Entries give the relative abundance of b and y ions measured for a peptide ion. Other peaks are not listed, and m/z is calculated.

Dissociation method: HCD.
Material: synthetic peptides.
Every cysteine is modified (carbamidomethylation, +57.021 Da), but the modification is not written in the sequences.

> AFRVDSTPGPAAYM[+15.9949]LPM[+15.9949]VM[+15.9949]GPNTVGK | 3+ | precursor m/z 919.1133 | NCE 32
mz 147.113 i 10 ion y1+
mz 204.134 i 48 ion y2+
mz 219.113 i 3 ion b2+
mz 303.203 i 15 ion y3+
mz 375.214 i 7 ion b3+
mz 404.250 i 6 ion y4+
mz 466.235 i 7 ion b9++
mz 474.282 i 6 ion b4+
mz 514.762 i 17 ion b10++
mz 550.280 i 63 ion b11++
mz 581.783 i 74 ion y11++
mz 585.799 i 60 ion b12++
mz 589.309 i 26 ion b5+
mz 615.346 i 15 ion y6+
mz 638.325 i 12 ion y12++
mz 667.330 i 27 ion b13++
mz 672.367 i 37 ion y7+
mz 676.341 i 13 ion b6+
mz 740.848 i 19 ion b14++
mz 777.389 i 67 ion b7+
mz 793.375 i 4 ion y14++
mz 797.390 i 8 ion b15++
mz 819.403 i 26 ion y8+
mz 845.917 i 4 ion b16++
mz 874.442 i 3 ion b8+
mz 918.471 i 43 ion y9+
mz 919.434 i 100 ion b17++
mz 931.463 i 37 ion b9+
mz 989.975 i 5 ion y19++
mz 1028.516 i 5 ion b10+
mz 1065.507 i 4 ion y10+
mz 1099.553 i 60 ion b11+
mz 1141.529 i 5 ion y22++
mz 1162.559 i 85 ion y11+
mz 1170.590 i 57 ion b12+
mz 1176.545 i 4 ion b22++
mz 1275.644 i 15 ion y12+
mz 1276.603 i 7 ion b24++
mz 1333.654 i 20 ion b13+
mz 1422.679 i 7 ion y13+
mz 1480.689 i 12 ion b14+
mz 1585.742 i 3 ion y14+
mz 1593.773 i 19 ion b15+

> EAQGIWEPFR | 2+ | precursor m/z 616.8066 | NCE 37
mz 175.119 i 19 ion y1+
mz 201.087 i 3 ion b2+
mz 322.187 i 3 ion y2+
mz 329.146 i 5 ion b3+
mz 386.167 i 6 ion b4+
mz 419.240 i 81 ion y3+
mz 548.283 i 25 ion y4+
mz 734.362 i 100 ion y5+
mz 847.446 i 17 ion y6+
mz 904.468 i 61 ion y7+
mz 1032.526 i 9 ion y8+

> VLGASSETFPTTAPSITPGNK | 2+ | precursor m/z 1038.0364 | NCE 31
mz 147.113 i 3 ion y1+
mz 213.160 i 11 ion b2+
mz 261.156 i 6 ion y2+
mz 270.181 i 21 ion b3+
mz 318.177 i 6 ion y3+
mz 341.218 i 9 ion b4+
mz 415.230 i 100 ion y4+
mz 428.250 i 4 ion b5+
mz 515.282 i 1 ion b6+
mz 516.278 i 45 ion y5+
mz 592.320 i 2 ion y12++
mz 629.362 i 5 ion y6+
mz 644.325 i 2 ion b7+
mz 716.394 i 2 ion y7+
mz 745.373 i 6 ion b8+
mz 813.446 i 75 ion y8+
mz 884.484 i 20 ion y9+
mz 892.441 i 4 ion b9+
mz 985.531 i 11 ion y10+
mz 1086.579 i 5 ion y11+
mz 1183.632 i 93 ion y12+
mz 1330.700 i 19 ion y13+
mz 1431.748 i 13 ion y14+
mz 1560.790 i 3 ion y15+
mz 1647.822 i 5 ion y16+
mz 1734.854 i 4 ion y17+

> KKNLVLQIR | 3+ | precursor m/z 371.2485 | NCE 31
mz 129.102 i 14 ion b2++
mz 175.119 i 36 ion y1+
mz 242.666 i 1 ion b4++
mz 257.197 i 4 ion b2+
mz 265.176 i 2 ion y4++
mz 288.203 i 21 ion y2+
mz 292.200 i 1 ion b5++
mz 371.240 i 21 ion b3+
mz 416.262 i 52 ion y3+
mz 484.324 i 19 ion b4+
mz 529.346 i 100 ion y4+
mz 583.393 i 7 ion b5+
mz 628.414 i 7 ion y5+

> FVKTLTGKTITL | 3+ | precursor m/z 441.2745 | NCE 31
mz 132.102 i 100 ion y1+
mz 233.150 i 46 ion y2+
mz 247.144 i 32 ion b2+
mz 345.713 i 6 ion b6++
mz 375.239 i 8 ion b3+
mz 438.271 i 6 ion b8++
mz 476.287 i 25 ion b4+
mz 488.795 i 19 ion b9++
mz 538.340 i 13 ion y10++
mz 545.337 i 13 ion b10++
mz 575.376 i 4 ion y5+
mz 587.874 i 9 ion y11++
mz 589.371 i 18 ion b5+
mz 595.861 i 6 ion b11++
mz 632.398 i 24 ion y6+
mz 690.419 i 9 ion b6+
mz 733.445 i 18 ion y7+
mz 747.440 i 6 ion b7+
mz 875.535 i 7 ion b8+
mz 947.577 i 7 ion y9+
mz 976.583 i 7 ion b9+